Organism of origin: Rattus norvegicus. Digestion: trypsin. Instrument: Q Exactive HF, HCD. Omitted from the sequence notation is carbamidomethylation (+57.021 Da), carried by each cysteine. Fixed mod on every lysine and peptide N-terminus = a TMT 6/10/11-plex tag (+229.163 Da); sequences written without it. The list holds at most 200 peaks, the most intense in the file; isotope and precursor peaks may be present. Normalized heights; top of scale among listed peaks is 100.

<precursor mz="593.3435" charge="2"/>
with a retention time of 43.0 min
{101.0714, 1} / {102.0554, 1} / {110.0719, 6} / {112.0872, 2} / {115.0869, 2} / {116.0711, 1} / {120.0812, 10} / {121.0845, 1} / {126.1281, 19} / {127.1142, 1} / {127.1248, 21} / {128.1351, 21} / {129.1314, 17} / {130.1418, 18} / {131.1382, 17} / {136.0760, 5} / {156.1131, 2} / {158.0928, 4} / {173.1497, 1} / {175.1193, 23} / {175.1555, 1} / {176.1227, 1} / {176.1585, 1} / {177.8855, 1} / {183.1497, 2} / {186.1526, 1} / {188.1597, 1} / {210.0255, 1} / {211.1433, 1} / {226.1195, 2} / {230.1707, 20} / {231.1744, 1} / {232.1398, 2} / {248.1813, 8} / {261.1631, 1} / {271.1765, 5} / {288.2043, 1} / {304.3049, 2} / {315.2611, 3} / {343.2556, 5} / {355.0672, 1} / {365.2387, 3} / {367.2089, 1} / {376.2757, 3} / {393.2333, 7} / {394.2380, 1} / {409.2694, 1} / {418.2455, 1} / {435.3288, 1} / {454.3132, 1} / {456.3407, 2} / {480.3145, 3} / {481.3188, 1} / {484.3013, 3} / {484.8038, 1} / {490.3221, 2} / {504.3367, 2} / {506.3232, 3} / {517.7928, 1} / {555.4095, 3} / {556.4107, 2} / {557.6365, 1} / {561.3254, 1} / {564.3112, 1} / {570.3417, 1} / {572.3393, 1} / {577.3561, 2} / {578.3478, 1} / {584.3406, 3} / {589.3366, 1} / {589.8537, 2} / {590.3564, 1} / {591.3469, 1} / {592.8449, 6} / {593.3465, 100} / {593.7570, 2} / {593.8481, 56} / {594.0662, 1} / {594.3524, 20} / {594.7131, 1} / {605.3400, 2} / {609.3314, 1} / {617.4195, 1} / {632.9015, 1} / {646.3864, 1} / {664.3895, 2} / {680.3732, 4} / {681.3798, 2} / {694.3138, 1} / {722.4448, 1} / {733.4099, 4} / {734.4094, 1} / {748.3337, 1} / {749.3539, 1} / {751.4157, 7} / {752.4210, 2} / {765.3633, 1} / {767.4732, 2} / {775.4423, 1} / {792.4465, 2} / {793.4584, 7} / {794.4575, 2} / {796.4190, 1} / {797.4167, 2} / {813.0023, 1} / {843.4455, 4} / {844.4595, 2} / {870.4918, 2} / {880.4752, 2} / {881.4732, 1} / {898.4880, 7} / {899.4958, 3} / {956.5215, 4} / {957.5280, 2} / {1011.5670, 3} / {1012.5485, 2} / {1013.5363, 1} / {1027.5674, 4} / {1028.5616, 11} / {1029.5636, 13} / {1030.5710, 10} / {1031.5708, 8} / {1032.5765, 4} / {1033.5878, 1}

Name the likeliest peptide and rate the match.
{"YIASSFLR": "90%"}

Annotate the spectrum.
R-NH3 immonium at 112.0872 | F immonium at 120.0812 | F immonium iso1 at 121.0845 | reporter ion at 126.1281 | reporter ion at 127.1248 | reporter ion at 128.1351 | reporter ion at 129.1314 | reporter ion at 130.1418 | reporter ion at 131.1382 | Y immonium at 136.0760 | y(1)-NH3 at 158.0928 | y(1) at 175.1193 | y(1) iso1 at 176.1227 | whole tag at 230.1707 | whole tag iso1 at 231.1744 | y(2)-NH3 at 271.1765 | y(2) at 288.2043 | a(1) at 365.2387 | b(1) at 393.2333 | b(1) iso1 at 394.2380 | y(3)-NH3 at 418.2455 | b(2) at 506.3232 | b(3) at 577.3561 | precursor-H2O++ at 584.3406 | precursor++ at 593.3465 | precursor++ iso1 at 593.8481 | precursor++ iso2 at 594.3524 | y(5) at 609.3314 | b(4)-H2O at 646.3864 | b(4) at 664.3895 | y(6) at 680.3732 | y(6) iso1 at 681.3798 | b(5)-H2O at 733.4099 | b(5)-H2O iso1 at 734.4094 | b(5) at 751.4157 | b(5) iso1 at 752.4210 | y(7)-H2O at 775.4423 | y(7) at 793.4584 | y(7) iso1 at 794.4575 | a(6) at 870.4918 | b(6)-H2O at 880.4752 | b(6)-H2O iso1 at 881.4732 | b(6) at 898.4880 | b(6) iso1 at 899.4958 | b(7) at 1011.5670

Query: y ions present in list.
y1, y2, y5, y6 and y7.

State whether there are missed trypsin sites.
Missed sites: 0.

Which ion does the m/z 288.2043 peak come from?
m/z 288.2043: y(2), the last 2 residues (LR), charge 1+.

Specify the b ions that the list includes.
b1, b2, b3, b4, b5, b6 and b7.